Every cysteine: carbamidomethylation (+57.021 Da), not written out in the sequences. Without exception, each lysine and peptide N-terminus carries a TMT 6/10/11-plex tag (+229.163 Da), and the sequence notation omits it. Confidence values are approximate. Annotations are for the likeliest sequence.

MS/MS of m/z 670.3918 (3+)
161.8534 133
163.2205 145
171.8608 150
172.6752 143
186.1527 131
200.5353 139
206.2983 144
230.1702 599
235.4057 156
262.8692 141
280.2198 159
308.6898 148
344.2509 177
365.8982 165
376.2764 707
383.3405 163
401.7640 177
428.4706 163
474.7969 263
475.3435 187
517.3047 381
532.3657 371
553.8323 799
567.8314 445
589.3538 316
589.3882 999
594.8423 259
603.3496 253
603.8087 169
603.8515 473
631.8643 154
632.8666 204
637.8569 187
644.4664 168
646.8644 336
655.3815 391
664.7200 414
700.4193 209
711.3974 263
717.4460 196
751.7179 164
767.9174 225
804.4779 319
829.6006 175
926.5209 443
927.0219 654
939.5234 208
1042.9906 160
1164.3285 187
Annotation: 376.2764 y1+; 475.3435 y2+; 532.3657 y3+; 589.3882 y4+; 717.4460 y5+; 804.4779 y6+; 401.7640 b3++; 517.3047 b6++; 567.8314 b7++; 603.3496 b8++; 646.8644 b9++; 767.9174 b12++; 700.4193 y5-NH3+; 637.8569 b9-H2O++; 664.7200 parent-NH3+++; 230.1702 whole tag
Top candidate: KQSSSGTASQGGVK
ID confidence: confident
Also possible: -
Mods: only the fixed ones
Calculated monoisotopic mass: 2008.1522 Da
Matched intensity: 44%
Bonds covered: 9 of 13
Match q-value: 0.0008
Order taken from the database: K1-S3, S4-G6

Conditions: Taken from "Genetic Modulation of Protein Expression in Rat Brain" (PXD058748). Organism(s): Rattus norvegicus. Experimental condition: material: whole brain. Enzyme: trypsin. The fragmentation method was HCD, and the measurements were made on Orbitrap Fusion.